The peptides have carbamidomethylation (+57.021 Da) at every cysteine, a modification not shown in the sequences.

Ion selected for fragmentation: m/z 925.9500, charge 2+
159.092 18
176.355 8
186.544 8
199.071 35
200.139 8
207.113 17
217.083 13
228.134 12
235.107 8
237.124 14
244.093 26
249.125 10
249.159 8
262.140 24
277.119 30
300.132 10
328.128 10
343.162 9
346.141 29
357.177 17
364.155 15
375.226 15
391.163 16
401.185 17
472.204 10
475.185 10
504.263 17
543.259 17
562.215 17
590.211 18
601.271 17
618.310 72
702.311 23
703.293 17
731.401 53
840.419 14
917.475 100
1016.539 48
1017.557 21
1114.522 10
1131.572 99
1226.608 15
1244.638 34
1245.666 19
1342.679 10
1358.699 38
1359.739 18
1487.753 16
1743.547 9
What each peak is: 262.140 -> y2 | 375.226 -> y3 | 504.263 -> y4 | 618.310 -> y5 | 731.401 -> y6 | 917.475 -> y7 | 1016.539 -> y8 | 1131.572 -> y9 | 1358.699 -> y11 | 1487.753 -> y12 | 217.083 -> b2 | 364.155 -> b3 | 199.071 -> b2-H2O | 346.141 -> b3-H2O | 475.185 -> b4-H2O | 590.211 -> b5-NH3 | 702.311 -> b6-H2O | 703.293 -> b6-NH3 | 200.139 -> int(NL-CO) | 207.113 -> int(SF-CO) | 228.134 -> int(NL) | 235.107 -> int(SF) | 244.093 -> int(EN) | 249.125 -> int(FE-CO) | 277.119 -> int(FE) | 343.162 -> int(NLD) | 357.177 -> int(ENL) | 391.163 -> int(FEN) | 401.185 -> int(DVW) | 472.204 -> int(ENLD) | 543.259 -> int(WINE) | 159.092 -> imm. W
Proposed peptide: ESFENLDVWINEIDK (almost certain)
Elemental formula: C83H123N19O29; Calculated mass: 1849.8734 Da; Mass error: +6.5 ppm; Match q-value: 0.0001; Observed mass: 1849.885 Da

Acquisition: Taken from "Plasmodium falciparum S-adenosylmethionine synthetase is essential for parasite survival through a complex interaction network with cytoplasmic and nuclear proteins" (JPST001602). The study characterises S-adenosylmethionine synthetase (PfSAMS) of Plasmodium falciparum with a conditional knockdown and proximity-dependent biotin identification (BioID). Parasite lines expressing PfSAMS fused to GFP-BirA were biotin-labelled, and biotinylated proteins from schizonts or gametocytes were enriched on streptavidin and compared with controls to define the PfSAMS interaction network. Experimental condition: organism: Plasmodium falciparum; strain: NF54; extract: streptavidin pull-down of biotinylated proteins; method: nanoLC-MS/MS Orbitrap Exploris 480 DDA positive mode. Digestion protease: trypsin. Method used for fragmentation: HCD.